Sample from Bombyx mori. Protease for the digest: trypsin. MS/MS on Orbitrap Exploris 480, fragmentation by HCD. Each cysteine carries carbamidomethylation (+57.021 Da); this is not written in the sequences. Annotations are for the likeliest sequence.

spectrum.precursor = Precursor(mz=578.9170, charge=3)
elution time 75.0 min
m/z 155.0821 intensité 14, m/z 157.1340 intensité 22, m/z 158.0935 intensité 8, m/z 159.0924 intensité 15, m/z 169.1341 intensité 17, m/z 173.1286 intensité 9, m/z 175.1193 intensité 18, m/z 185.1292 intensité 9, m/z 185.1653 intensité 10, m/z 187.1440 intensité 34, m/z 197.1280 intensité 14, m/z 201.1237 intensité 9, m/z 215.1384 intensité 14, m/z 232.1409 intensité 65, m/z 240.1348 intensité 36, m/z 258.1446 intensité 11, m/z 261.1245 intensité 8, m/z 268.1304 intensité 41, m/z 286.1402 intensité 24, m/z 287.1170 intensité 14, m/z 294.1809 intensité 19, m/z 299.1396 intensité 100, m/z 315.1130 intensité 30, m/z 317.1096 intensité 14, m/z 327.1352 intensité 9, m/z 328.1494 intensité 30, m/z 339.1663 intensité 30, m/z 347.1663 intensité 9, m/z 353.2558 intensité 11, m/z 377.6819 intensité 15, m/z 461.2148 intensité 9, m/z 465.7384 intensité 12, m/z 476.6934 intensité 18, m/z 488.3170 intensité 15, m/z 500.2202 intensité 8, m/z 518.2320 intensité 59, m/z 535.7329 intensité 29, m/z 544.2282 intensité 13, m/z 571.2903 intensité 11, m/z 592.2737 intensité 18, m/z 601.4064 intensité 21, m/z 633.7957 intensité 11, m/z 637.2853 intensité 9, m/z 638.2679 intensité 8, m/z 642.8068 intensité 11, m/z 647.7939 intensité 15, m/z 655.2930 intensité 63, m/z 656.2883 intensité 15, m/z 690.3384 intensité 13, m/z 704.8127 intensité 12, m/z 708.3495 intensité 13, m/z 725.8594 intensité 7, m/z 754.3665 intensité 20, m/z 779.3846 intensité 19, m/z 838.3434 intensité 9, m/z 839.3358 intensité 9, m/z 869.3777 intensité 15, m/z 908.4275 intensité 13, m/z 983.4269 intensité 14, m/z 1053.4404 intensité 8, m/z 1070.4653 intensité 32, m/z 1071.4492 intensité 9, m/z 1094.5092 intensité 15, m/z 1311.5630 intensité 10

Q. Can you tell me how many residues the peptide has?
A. 13 residues.

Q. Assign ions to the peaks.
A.
m/z 294.1809: y2 +FK
m/z 571.2903: y4 +NY
m/z 708.3495: y5 +H
m/z 779.3846: y6 +A
m/z 908.4275: y7 +E
m/z 1094.5092: y8 +W
m/z 1311.5630: y10 +GC
m/z 656.2883: y10^2+
m/z 704.8127: y11^2+ +P
m/z 327.1352: b2 +YY
m/z 299.1396: a2
m/z 315.1130: internal PGC
m/z 159.0924: imm. W

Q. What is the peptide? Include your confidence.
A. {"YYPGCWEAHNYFK": "99%"}

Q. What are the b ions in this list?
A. b2.

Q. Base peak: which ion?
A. m/z 299.1396 is identified as a2, representing the first 2 residues (YY), charge 1+, minus CO.